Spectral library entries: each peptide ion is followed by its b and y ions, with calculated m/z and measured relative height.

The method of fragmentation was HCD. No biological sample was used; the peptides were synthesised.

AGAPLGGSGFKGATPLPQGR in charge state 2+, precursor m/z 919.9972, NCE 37
129.066(81) (b2+)
175.119(130) (y1+)
200.103(122) (b3+)
232.140(87) (y2+)
297.156(170) (b4+)
360.199(32) (y3+)
410.240(28) (b5+)
457.252(682) (y4+)
467.261(54) (b6+)
512.799(76) (y10++)
524.283(31) (b7+)
570.336(53) (y5+)
658.359(28) (y13++)
667.389(809) (y6+)
686.870(48) (y14++)
715.381(264) (y15++)
768.436(317) (y7+)
771.923(103) (y16++)
820.449(674) (y17++)
839.473(174) (y8+)
855.968(106) (y18++)
884.479(29) (y19++)
896.495(999) (y9+)
1000.521(37) (b12+)
1024.590(483) (y10+)
1171.658(137) (y11+)
1172.606(54) (b14+)
1228.680(320) (y12+)
1315.712(175) (y13+)
1372.733(252) (y14+)
1382.743(29) (b16+)
1429.755(589) (y15+)
1542.839(180) (y16+)
1639.891(76) (y17+)

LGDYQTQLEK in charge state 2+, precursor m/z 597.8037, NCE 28
147.113(200) (y1+)
171.113(350) (b2+)
276.155(178) (y2+)
286.140(590) (b3+)
373.706(19) (y6++)
389.239(217) (y3+)
449.203(79) (b4+)
455.237(86) (y7++)
512.751(37) (y8++)
517.298(145) (y4+)
541.262(27) (y9++)
577.262(95) (b5+)
618.346(701) (y5+)
678.309(31) (b6+)
746.404(569) (y6+)
806.368(62) (b7+)
909.468(462) (y7+)
919.452(47) (b8+)
1024.495(543) (y8+)
1048.495(41) (b9+)
1081.516(999) (y9+)

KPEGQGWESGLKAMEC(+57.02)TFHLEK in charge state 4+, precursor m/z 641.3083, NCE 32
147.113(554) (y1+)
226.155(284) (b2+)
263.653(64) (y4++)
276.155(210) (y2+)
337.187(243) (y5++)
355.198(144) (b3+)
387.711(93) (y6++)
389.239(331) (y3+)
392.193(161) (b7++)
467.726(193) (y7++)
526.298(550) (y4+)
532.247(65) (y8++)
540.278(244) (b5+)
550.937(225) (y14+++)
597.299(999) (b6+)
633.286(275) (y10++)
673.367(361) (y5+)
684.849(235) (b13++)
697.334(382) (y11++)
725.331(69) (b19+++)
750.369(143) (b14++)
774.414(368) (y6+)
782.387(385) (y13++)
783.378(912) (b7+)
806.040(100) (b21+++)
812.044(314) (y21+++)
814.891(153) (b15++)
825.903(928) (y14++)
890.424(667) (y15++)
912.421(282) (b8+)
934.445(273) (y7+)
1011.974(182) (y17++)
1056.474(99) (b10+)
1063.488(225) (y8+)
1169.559(212) (b11+)
1194.528(241) (y9+)
1265.565(383) (y10+)
1297.654(61) (b12+)

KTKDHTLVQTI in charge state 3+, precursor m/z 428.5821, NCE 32
132.102(998) (y1+)
230.150(101) (b2+)
233.150(595) (y2+)
356.193(135) (b6++)
412.735(999) (b7++)
462.269(904) (b8++)
526.298(304) (b9++)
576.822(78) (b10++)
610.331(127) (b5+)
711.378(163) (b6+)
824.462(230) (b7+)
923.531(326) (b8+)

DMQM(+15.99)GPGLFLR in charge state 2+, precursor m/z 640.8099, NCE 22
175.119(200) (y1+)
247.075(214) (b2+)
288.203(176) (y2+)
375.133(320) (b3+)
435.271(430) (y3+)
517.776(896) (y9++)
522.169(357) (b4+)
579.190(145) (b5+)
583.296(56) (y10++)
702.430(395) (y6+)
759.451(999) (y7+)
846.348(81) (b8+)
906.487(653) (y8+)
1034.545(91) (y9+)

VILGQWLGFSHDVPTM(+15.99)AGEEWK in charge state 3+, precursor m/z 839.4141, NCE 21
147.113(10) (y1+)
213.160(457) (b2+)
326.244(91) (b3+)
333.192(26) (y2+)
383.265(14) (b4+)
462.235(9) (y3+)
511.324(53) (b5+)
532.740(182) (y9++)
648.299(8) (y5+)
677.351(36) (b12++)
697.403(49) (b6+)
708.317(15) (y12++)
726.885(135) (b13++)
751.833(34) (y13++)
810.487(44) (b7+)
825.367(46) (y14++)
853.878(280) (y15++)
910.420(162) (y16++)
1003.459(273) (y17++)
1064.472(217) (y9+)
1067.489(73) (y18++)
1095.999(526) (y19++)
1152.541(999) (y20++)
1209.083(24) (y21++)
1452.763(56) (b13+)

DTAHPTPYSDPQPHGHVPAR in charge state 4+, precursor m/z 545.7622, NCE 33
175.119(117) (y1+)
217.082(102) (b2+)
312.143(27) (b6++)
343.209(336) (y3+)
360.669(81) (b7++)
365.865(111) (y10+++)
387.212(173) (y7++)
425.178(224) (b4+)
435.738(641) (y8++)
442.277(99) (y4+)
519.923(32) (y14+++)
548.294(999) (y10++)
605.807(114) (y11++)
623.278(485) (b6+)
636.358(244) (y6+)
649.323(251) (y12++)
720.331(67) (b7+)
730.855(108) (y13++)
773.417(78) (y7+)
779.381(70) (y14++)
870.469(570) (y8+)
883.394(70) (b8+)
1085.453(39) (b10+)
1095.581(39) (y10+)

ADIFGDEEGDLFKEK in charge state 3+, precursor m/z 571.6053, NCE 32
147.113(100) (y1+)
187.071(214) (b2+)
276.155(92) (y2+)
300.155(173) (b3+)
332.705(8) (y5++)
404.250(148) (y3+)
418.729(14) (y7++)
447.224(9) (b4+)
483.251(46) (y8++)
547.772(110) (y9++)
551.319(130) (y4+)
605.285(130) (y10++)
633.796(710) (y11++)
664.403(141) (y5+)
707.330(999) (y12++)
763.872(120) (y13++)
779.430(54) (y6+)
821.386(50) (y14++)
836.451(360) (y7+)
965.494(184) (y8+)
1094.536(64) (y9+)
1209.563(56) (y10+)
1266.585(170) (y11+)
1413.653(26) (y12+)